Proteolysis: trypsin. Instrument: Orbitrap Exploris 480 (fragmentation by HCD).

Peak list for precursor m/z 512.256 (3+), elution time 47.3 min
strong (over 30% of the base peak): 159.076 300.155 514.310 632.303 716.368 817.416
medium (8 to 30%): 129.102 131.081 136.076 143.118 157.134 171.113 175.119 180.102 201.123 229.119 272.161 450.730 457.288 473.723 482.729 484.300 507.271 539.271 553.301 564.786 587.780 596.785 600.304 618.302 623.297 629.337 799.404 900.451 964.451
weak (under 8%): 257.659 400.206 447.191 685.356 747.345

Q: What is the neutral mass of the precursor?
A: 1533.746 Da = 3 × (m/z − 1.00728).

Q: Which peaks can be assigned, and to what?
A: 175.119: y1; 457.288: y4; 514.310: y5; 257.659: y5 2+; 629.337: y6; 716.368: y7; 817.416: y8; 964.451: y9; 482.729: y9 2+; 539.271: y10 2+; 596.785: y11 2+; 632.303: y12 2+; 159.076: b2; 272.161: b3; 799.404: y8-H2O; 400.206: y8-H2O 2+; 900.451: y9-CH4SO; 450.730: y9-CH4SO 2+; 473.723: y9-H2O 2+; 507.271: y10-CH4SO 2+; 564.786: y11-CH4SO 2+; 587.780: y11-H2O 2+; 600.304: y12-CH4SO 2+; 623.297: y12-H2O 2+; 553.301: b6-H2O; 131.081: a2; 143.118: GL-CO internal; 171.113: GL internal; 201.123: DL-CO internal; 229.119: DL internal; 300.155: LAD internal; 447.191: ADLM[+15.9949] internal

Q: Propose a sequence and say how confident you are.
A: TGLADLM[+15.9949]TSDGPGKR
ID confidence: very strong, 99%

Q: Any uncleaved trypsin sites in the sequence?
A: 1, C-terminal to K14.

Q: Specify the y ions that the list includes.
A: y1, y4, y5, y6, y7, y8, y9, y10, y11 and y12.

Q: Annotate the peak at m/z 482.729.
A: Ion: y9 2+. m/z: 482.729. Corresponds to the last 9 residues (MTSDGPGKR), charge 2+.

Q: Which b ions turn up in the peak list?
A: b2 and b3.